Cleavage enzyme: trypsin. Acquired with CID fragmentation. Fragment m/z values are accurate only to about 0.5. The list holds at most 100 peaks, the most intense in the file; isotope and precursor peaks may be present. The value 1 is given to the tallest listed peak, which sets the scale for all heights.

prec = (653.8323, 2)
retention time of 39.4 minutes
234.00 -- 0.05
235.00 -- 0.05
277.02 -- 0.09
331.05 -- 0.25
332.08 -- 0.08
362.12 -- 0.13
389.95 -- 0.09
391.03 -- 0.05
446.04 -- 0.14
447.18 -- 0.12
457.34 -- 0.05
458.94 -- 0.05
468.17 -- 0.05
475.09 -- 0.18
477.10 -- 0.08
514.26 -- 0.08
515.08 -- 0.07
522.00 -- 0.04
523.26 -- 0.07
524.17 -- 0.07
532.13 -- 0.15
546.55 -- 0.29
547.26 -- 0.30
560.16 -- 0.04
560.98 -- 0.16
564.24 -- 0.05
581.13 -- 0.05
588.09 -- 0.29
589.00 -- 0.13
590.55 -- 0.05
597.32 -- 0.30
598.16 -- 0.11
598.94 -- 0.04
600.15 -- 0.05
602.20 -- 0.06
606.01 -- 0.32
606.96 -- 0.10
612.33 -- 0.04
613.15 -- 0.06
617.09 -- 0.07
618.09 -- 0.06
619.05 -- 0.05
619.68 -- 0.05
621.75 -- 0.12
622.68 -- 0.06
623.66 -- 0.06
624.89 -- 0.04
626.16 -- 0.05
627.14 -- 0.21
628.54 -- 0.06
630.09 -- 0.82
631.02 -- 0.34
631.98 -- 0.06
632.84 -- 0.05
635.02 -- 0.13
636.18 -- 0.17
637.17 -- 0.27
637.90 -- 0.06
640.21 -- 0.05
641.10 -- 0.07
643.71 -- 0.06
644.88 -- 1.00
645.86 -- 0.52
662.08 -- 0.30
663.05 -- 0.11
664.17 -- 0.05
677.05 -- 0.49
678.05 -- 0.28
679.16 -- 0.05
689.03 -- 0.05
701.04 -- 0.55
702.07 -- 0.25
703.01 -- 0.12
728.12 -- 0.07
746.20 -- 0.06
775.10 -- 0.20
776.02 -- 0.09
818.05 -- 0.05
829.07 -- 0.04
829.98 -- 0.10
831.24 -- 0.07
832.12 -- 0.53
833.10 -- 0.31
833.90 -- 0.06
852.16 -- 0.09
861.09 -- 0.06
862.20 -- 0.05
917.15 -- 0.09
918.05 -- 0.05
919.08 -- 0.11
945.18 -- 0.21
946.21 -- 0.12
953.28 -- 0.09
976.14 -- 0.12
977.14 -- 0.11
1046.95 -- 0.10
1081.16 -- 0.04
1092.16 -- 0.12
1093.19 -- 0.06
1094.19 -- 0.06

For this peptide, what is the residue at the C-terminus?
That is lysine (K).

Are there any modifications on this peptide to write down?
Yes, this peptide carries oxidation on M3.

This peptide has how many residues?
12 residues in total.

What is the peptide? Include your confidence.
LTM(+15.99)LGLTDDPSK
Estimated probability: 0.99

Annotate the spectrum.
234.00 → y2+
331.05 → y3+
362.12 → b3+
446.04 → y4+
475.09 → b4+
532.13 → b5+
546.55 → y10++
560.98 → y5+
597.32 → y11++
627.14 → b6-H2O+
644.88 → prec-H2O++
662.08 → y6+
663.05 → y6+ iso1
728.12 → b7-H2O+
746.20 → b7+
775.10 → y7+
776.02 → y7+ iso1
832.12 → y8+
833.10 → y8+ iso1
861.09 → b8+
945.18 → y9+
946.21 → y9+ iso1
976.14 → b9+
1092.16 → y10+
1093.19 → y10+ iso1